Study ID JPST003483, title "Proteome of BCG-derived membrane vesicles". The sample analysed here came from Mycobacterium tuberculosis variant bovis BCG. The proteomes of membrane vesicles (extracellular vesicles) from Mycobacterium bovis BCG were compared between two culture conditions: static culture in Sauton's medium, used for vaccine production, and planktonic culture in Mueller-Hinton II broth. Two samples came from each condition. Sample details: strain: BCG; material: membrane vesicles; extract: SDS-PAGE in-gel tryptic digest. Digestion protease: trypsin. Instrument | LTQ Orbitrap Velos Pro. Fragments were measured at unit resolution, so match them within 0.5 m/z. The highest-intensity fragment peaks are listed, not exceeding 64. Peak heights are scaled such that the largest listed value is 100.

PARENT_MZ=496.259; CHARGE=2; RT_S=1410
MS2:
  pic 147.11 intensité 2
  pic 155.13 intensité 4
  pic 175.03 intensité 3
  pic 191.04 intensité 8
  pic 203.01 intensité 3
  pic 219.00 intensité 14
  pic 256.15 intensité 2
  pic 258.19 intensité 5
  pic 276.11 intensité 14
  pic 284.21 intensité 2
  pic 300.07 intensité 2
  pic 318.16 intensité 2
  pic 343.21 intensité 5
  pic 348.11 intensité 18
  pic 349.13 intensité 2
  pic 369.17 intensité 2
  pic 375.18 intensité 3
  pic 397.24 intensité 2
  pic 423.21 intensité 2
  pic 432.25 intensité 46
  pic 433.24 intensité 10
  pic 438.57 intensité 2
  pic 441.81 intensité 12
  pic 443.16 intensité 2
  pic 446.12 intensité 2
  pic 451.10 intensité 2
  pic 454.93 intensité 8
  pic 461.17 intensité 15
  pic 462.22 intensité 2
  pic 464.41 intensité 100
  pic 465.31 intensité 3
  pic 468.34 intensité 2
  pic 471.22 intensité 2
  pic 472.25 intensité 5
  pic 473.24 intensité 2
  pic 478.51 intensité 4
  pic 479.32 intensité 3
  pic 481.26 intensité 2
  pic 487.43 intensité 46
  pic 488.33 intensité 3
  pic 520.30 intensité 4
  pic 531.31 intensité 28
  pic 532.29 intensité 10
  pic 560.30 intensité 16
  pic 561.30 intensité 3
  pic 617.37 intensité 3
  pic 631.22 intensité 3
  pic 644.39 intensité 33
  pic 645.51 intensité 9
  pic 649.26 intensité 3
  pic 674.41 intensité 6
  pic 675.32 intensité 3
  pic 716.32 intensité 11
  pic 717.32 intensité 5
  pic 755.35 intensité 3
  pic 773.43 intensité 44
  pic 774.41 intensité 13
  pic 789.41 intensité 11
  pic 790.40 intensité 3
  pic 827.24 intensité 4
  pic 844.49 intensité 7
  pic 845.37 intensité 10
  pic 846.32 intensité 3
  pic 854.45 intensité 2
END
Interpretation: M(ox)AELVGVEK
Est. probability: 0.99
Modifications: oxidation on M1
Explained intensity: 64%
Bonds covered: 8 of 8
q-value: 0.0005
Measured neutral mass: 990.503 Da
Residues the ladder does not order: none
Fragment annotation: {"147.11": "y1+", "191.04": "a2+", "219.00": "b2+", "258.19": "y2-H2O+", "276.11": "y2+", "348.11": "b3+", "375.18": "y3+", "432.25": "y4+", "433.24": "y4+ isotope", "443.16": "b4-H2O+", "461.17": "b4+", "462.22": "b4+ isotope", "487.43": "prec-H2O++", "531.31": "y5+", "532.29": "y5+ isotope", "560.30": "b5+", "561.30": "b5+ isotope", "617.37": "b6+", "644.39": "y6+", "645.51": "y6+ isotope", "716.32": "b7+", "717.32": "b7+ isotope", "755.35": "y7-H2O+", "773.43": "y7+", "774.41": "y7+ isotope", "844.49": "y8+", "845.37": "b8+", "846.32": "b8+ isotope"}